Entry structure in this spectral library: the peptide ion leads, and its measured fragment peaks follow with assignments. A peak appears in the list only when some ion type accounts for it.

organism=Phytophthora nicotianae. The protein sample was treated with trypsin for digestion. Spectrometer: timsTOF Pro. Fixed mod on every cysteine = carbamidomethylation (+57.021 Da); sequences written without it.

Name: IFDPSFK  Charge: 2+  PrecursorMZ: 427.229
233.167  30 [a2]
294.186  38 [y2]
314.152  16 [int PSF-H2O]
332.162  15 [int PSF]
376.190  16 [b3]
381.217  60 [y3]
447.190  17 [int FDPS]
460.256  38 [y4-H2O]
478.268  718 [y4]
575.287  18 [y5-H2O]
576.261  48 [y5-NH3]
593.295  427 [y5]
722.355  17 [y6-H2O]
740.364  999 [y6]
853.446  18 [precursor]
Estimated probability: 99%

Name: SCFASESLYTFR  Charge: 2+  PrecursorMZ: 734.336
248.073  146 [b2]
395.136  239 [b3]
423.238  109 [y3]
466.177  239 [b4]
535.199  45 [b5-H2O]
553.214  59 [b5]
586.298  336 [y4]
601.797  58 [y10-H2O^2]
664.244  60 [b6-H2O]
682.254  57 [b6]
690.817  41 [y11^2]
699.385  248 [y5]
741.294  21 [a7]
751.284  38 [b7-H2O]
769.284  84 [b7]
786.416  592 [y6]
854.376  25 [a8]
864.356  54 [b8-H2O]
882.378  20 [b8]
897.441  30 [y7-H2O]
915.461  386 [y7]
984.487  50 [y8-H2O]
1002.492  999 [y8]
1027.420  24 [b9-H2O]
1045.437  16 [b9]
1055.532  51 [y9-H2O]
1073.530  879 [y9]
1202.591  48 [y10-H2O]
1220.603  873 [y10]
1467.665  523 [precursor]
Estimated probability: 99%